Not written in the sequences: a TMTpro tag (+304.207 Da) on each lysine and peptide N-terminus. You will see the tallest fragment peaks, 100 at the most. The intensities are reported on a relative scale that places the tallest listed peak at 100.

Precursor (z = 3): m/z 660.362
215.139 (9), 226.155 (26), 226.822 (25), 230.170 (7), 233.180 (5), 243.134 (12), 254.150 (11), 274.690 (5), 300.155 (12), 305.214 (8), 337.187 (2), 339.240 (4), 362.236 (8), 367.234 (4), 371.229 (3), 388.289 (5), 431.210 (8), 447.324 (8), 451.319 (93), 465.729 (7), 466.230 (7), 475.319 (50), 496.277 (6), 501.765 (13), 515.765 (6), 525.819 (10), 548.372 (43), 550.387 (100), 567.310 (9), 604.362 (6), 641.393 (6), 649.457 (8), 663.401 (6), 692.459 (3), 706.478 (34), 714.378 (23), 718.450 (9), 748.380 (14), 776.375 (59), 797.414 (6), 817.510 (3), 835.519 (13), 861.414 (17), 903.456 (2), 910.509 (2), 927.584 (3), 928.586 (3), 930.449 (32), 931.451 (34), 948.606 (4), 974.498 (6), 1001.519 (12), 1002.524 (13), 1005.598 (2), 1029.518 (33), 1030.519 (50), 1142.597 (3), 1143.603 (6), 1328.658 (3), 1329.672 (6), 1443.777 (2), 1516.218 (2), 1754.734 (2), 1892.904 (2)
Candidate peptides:
- FDFM[Oxidation]ITQLDPK (0.98)
Mods: oxidation on M4; Calculated mass: 1978.0731 Da; Matched intensity: 23%; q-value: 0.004; From protein: 30S ribosomal protein S1 (B9G79_12765, A0A1Z3NA98); Residues: 166-176; Species: Bdellovibrio bacteriovorus; Residues whose order the peaks leave open: F1-D2, T6-L8
Annotated peaks: y2²⁺ at 274.69, tag ion at 305.21, y1 at 451.32, y2 at 548.37, b2 at 567.31, y3 at 663.40, b3 at 714.38, b4-CH4SO at 797.41, b4 at 861.41, b5 at 974.50, y6 at 1005.60

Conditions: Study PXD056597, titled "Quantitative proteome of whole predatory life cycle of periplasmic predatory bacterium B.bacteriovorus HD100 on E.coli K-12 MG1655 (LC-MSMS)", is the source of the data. The biological material was derived from Bdellovibrio bacteriovorus HD100. Experimental condition: strain: HD100 and K-12 MG1655; material: cell pellet; genotype: wild type; medium: Ca/HEPES buffer. The peptides result from digestion with trypsin. Instrument for these spectra: Orbitrap Fusion Lumos.